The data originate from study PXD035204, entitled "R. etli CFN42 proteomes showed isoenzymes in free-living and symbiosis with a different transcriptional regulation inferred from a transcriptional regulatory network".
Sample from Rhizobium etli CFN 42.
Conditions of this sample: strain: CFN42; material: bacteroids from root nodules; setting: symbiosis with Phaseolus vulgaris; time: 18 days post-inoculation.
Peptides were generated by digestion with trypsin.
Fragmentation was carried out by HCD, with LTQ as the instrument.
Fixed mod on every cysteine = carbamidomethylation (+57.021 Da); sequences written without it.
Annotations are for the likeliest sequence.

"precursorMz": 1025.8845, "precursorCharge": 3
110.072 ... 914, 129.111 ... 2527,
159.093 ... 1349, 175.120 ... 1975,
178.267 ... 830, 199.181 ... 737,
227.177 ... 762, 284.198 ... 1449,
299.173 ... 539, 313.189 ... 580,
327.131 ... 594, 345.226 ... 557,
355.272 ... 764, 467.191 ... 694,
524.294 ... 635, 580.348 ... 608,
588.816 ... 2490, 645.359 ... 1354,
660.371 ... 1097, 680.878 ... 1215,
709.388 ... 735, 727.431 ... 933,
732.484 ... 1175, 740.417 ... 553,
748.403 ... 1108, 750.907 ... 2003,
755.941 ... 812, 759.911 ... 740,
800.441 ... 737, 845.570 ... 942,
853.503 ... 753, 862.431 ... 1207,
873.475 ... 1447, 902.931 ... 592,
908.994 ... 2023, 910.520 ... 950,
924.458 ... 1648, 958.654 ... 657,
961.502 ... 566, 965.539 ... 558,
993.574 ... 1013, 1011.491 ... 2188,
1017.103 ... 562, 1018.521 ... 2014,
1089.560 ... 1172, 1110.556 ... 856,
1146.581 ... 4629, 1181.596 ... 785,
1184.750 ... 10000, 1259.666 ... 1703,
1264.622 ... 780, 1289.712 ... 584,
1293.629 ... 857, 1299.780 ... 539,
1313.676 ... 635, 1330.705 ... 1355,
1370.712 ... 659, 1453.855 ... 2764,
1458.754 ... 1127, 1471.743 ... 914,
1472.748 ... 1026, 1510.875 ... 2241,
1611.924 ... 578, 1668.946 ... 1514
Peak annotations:
mz,ion
175.120,y1
660.371,y6
862.431,y8
961.502,y9
1018.521,y10
1089.560,y11
1146.581,y12
1259.666,y13
1330.705,y14
1458.754,y15
740.417,b6
853.503,b7
910.520,b8
524.294,b9(2+)
588.816,b10(2+)
1289.712,b11
645.359,b11(2+)
680.878,b12(2+)
709.388,b13(2+)
759.911,b14(2+)
873.475,b16(2+)
908.994,b17(2+)
965.539,b18(2+)
1313.676,y14-NH3
750.907,b14-H2O(2+)
800.441,b15-H2O(2+)
199.181,int IL-CO
227.177,int IL
284.198,int ILG
299.173,int VQA
313.189,int QAL
110.072,H immonium
Proposed sequence: LREPMILGHEIAGTVQALGAGVSDLTVGDR [99%]
PTMs: none
Formula: C132H223N39O43S
Share of listed intensity explained: 48%
Backbone bonds with an ion: 19 of 29
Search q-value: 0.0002
Protein match: L-idonate 5-dehydrogenase protein (idnD, Q2K1I7)
Residues: 54-83
Species: Rhizobium etli
Order not fixed by the main ion series: L1-I6, S23-D24, L25-D29